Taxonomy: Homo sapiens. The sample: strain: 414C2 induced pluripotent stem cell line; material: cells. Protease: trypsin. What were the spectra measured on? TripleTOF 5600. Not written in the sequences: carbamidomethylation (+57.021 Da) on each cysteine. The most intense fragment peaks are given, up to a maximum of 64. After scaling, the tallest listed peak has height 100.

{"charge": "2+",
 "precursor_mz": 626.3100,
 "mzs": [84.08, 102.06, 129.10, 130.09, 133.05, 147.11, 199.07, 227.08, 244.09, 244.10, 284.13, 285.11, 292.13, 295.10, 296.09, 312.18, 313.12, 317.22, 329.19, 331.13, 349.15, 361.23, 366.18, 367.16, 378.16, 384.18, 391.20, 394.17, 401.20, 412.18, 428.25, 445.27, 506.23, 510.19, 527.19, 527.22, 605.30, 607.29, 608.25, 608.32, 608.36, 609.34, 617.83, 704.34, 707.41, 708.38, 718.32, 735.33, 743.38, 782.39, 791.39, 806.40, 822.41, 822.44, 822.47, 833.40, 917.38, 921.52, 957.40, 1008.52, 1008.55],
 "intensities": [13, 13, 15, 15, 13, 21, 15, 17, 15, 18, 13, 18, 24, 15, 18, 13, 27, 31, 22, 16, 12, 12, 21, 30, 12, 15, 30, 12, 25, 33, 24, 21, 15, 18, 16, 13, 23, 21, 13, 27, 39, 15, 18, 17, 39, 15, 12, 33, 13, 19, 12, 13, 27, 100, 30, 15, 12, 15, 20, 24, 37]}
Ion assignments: 147.11 is y1 +K, 317.22 is y3 +VA, 445.27 is y4 +Q, 707.41 is y6 +VY, 822.44 is y7 +D, 921.52 is y8 +V, 1008.55 is y9 +S, 331.13 is b3 +ENS, 129.10 is y1-H2O, 428.25 is y4-NH3, 313.12 is b3-H2O, 412.18 is b4-H2O, 378.16 is int DVY, 391.20 is int VYQ, 401.20 is int SVDV, 506.23 is int DVYQ
Suggested sequence: ENSVDVYQVAK
Reliability: confident
Molecular formula: C54H86N14O20
Explained intensity: 36%
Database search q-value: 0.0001
Measured neutral mass: 1250.605 Da
Order taken from the database: E1-N2, V6-Y7, V9-A10